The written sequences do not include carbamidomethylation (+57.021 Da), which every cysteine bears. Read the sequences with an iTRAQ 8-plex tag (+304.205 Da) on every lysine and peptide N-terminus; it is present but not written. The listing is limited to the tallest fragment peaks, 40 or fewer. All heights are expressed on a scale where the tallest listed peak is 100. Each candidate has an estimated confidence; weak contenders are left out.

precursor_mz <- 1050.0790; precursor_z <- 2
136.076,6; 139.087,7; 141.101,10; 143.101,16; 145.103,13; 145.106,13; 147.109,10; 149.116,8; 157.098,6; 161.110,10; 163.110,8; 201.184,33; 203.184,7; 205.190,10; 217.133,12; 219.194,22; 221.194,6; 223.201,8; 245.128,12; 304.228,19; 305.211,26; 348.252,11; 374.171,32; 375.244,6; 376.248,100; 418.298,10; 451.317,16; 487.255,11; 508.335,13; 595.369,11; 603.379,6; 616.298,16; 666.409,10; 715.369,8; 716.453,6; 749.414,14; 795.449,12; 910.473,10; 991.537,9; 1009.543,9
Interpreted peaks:
y1 451.32
y2 508.34
y3 595.37
y4 666.41
y5 795.45
y6 910.47
y7 1009.54
b1 376.25
b4 749.41
b6 991.54
a1 348.25
internal PFE 374.17
internal PFEI 487.26
internal PFEIQ[+0.9840] 616.30
tag ion 305.21
First choice: APFEIQ[+0.9840]VVDEASGK (probable) / APFEIQVVDEASGK isolated at M+1 (outside chance)
Mods: deamidation on Q6
Elemental formula: C80[13C]14H151N21[15N]2O30
Calculated monoisotopic mass: 2098.1408 Da
Precursor error: +1.3 ppm
Bond coverage: 10 of 13
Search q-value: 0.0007
From protein: ABC transporter domain-containing protein (PHATRDRAFT_27838, B7G0T6)
Species: Phaeodactylum tricornutum
Neutral mass: 2098.143 Da
Residues the ladder does not order: P2-E4, I5-Q6

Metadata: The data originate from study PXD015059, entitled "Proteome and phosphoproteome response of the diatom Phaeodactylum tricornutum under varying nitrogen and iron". Species sampled: Phaeodactylum tricornutum. Experimental condition: material: cells. Cleavage enzyme: trypsin. MS used: LTQ Orbitrap Velos.